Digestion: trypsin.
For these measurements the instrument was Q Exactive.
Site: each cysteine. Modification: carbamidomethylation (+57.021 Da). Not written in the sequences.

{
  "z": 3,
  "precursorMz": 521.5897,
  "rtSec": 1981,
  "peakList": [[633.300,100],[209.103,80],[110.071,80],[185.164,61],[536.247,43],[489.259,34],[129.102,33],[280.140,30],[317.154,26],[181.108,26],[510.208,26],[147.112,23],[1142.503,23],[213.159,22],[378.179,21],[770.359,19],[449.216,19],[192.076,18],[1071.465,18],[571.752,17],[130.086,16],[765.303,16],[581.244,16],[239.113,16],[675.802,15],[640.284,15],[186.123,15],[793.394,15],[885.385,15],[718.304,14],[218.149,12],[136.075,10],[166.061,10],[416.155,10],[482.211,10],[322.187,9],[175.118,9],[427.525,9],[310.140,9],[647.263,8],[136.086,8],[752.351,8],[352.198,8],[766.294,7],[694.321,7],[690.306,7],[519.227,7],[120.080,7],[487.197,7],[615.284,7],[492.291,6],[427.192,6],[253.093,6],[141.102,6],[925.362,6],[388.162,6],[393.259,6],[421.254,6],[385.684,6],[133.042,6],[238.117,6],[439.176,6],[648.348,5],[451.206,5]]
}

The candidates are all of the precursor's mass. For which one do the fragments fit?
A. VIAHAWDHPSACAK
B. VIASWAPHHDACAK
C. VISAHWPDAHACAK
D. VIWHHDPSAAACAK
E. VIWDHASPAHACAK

Best fit: A

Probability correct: 99%
Assigned peaks: 633.300 [y6], 209.103 [int. AH], 110.071 [Imm-H], 185.164 [a2], 536.247 [y5], 129.102 [y1-H2O], 280.140 [int. AHA], 317.154 [y6++], 181.108 [int. AH-CO], 510.208 [int. HAWD], 147.112 [y1], 1142.503 [y10], 213.159 [b2], 378.179 [y3], 770.359 [y7], 449.216 [y4], 1071.465 [y9], 571.752 [y10++], 130.086 [y1-NH3], 675.802 [y12++], 640.284 [y11++], 793.394 [b7], 885.385 [y8], 218.149 [y2], 416.155 [int. PSAC], 322.187 [int. IAH], 427.525 [y11+++ isotope], 752.351 [y7-H2O], 487.197 [int. PSACA], 615.284 [y6-H2O], 492.291 [b5], 427.192 [y11+++], 253.093 [int. DH], 393.259 [a4], 421.254 [b4], 385.684 [y7++], 133.042 [Imm-C(cam)]